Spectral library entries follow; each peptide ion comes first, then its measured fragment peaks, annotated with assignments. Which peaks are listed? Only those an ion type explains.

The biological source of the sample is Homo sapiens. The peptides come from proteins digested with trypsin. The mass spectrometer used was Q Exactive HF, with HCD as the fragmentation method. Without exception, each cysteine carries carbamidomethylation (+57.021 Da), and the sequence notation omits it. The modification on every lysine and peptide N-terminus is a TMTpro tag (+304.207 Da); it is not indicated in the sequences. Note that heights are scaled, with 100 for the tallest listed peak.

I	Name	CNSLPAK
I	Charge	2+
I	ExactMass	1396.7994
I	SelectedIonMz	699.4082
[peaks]
305.215=30 = tag ion
451.320=35 = y1+
465.246=10 = b1+
579.289=12 = b2+
619.411=100 = y3+
638.326=9 = a3+
648.310=6 = b3-H2O+
666.318=37 = b3+
690.900=6 = precursor-NH3++
732.490=6 = y4+
751.410=21 = a4+
761.393=10 = b4-H2O+
779.405=57 = b4+
915.559=10 = y6-H2O+
Confidence: 99%

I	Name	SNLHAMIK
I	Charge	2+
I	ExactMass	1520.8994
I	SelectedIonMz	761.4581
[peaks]
110.072=8 = immonium H
305.215=33 = tag ion
392.247=22 = b1+
451.321=100 = y1+
506.290=42 = b2+
564.405=42 = y2+
591.380=30 = a3+
619.374=58 = b3+
695.446=49 = y3+
728.439=29 = a4+
752.949=13 = precursor-NH3++
756.434=74 = b4+
766.484=55 = y4+
799.471=10 = a5+
827.471=59 = b5+
903.543=41 = y5+
958.512=52 = b6+
1016.625=8 = y6+
1071.596=33 = b7+
Confidence: 99%

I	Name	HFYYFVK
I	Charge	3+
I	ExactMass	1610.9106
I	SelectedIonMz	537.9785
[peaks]
110.072=4 = immonium H
120.081=100 = immonium F
136.076=82 = immonium Y
221.641=20 = b1++
283.144=13 = internal FY-CO
295.175=35 = b2++
299.139=6 = internal YY-CO
305.215=9 = tag ion
311.139=5 = internal FY
327.134=3 = internal YY
376.706=22 = b3++
414.279=15 = a1+
442.274=99 = b1+
451.320=54 = y1+
458.238=4 = b4++
550.389=34 = y2+
561.347=9 = a2+
589.342=45 = b2+
697.458=18 = y3+
724.411=5 = a3+
752.406=16 = b3+
860.521=7 = y4+
887.476=3 = a4+
915.470=4 = b4+
Confidence: 99%